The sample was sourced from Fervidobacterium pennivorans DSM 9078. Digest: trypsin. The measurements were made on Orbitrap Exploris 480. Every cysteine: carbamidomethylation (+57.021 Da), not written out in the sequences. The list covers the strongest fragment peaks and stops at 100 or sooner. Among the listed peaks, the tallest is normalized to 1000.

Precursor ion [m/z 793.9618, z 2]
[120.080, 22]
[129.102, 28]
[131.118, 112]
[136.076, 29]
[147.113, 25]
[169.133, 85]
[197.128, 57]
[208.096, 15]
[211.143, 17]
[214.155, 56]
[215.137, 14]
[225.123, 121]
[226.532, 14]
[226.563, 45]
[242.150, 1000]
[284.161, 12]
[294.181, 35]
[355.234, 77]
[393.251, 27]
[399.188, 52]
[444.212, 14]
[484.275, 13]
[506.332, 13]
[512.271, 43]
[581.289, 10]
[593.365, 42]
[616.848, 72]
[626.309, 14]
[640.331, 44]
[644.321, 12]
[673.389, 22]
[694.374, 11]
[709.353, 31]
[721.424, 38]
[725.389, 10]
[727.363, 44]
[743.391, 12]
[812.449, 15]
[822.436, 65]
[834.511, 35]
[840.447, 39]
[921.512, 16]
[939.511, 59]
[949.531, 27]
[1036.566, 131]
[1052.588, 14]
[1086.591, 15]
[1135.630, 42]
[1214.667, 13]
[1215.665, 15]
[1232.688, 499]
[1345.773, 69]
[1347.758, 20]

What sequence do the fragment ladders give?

Precursor m/z = 793.9618, charge = 2+, neutral mass = 1585.909 Da.

y-ion series, C-terminus onward, starting at 19.018 (water plus a proton):
y1 147.113: +128.095 = K
y2 294.181: +147.068 = F
y3 393.251: +99.070 = V
y4 506.332: +113.081 = L/I
y5 593.365: +87.033 = S
y6 721.424: +128.059 = Q
y7 834.511: +113.087 = L/I
y8 949.531: +115.020 = D
y9 1036.566: +87.035 = S
y10 1135.630: +99.064 = V
y11 1232.688: +97.058 = P
y12 1345.773: +113.085 = L/I
Taking the last y ion from MH+ leaves 241.14 = a gap that may be L/I + Q (this step gives no order)

Take a proton (1.007) as the start and read the b series from the N-terminus:
b2 242.150: +241.143 = a gap that may be L/I + Q (this step gives no order)
b3 355.234: +113.084 = L/I

These singly charged ions give only part of the sequence: (241.143 Da)LPVSDLQSLVFK. Mass does not tell L from I, so L stands for either.

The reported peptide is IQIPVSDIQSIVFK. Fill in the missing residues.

The gap of 241.143 is IQ, calculated 241.143.
The whole peptide comes to 1585.908 Da, against 1585.909 measured.

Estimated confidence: 0.99
Fragment assignments: y1 147.113 | y2 294.181 | y3 393.251 | y4 506.332 | y5 593.365 | y6 721.424 | y7 834.511 | y8 949.531 | y9 1036.566 | y10 1135.630 | y11 1232.688 | y11(2+) 616.848 | y12 1345.773 | y12(2+) 673.389 | b2 242.150 | b3 355.234 | y1-H2O 129.102 | y11-H2O 1214.667 | y11-NH3 1215.665 | b2-NH3 225.123 | a2 214.155 | int. PV-CO 169.133 | int. PV 197.128 | int. IP 211.143 | int. PVS 284.161 | int. PVSD 399.188 | int. SDIQ 444.212 | int. PVSDI 512.271 | int. PVSDIQ 640.331 | F immonium 120.080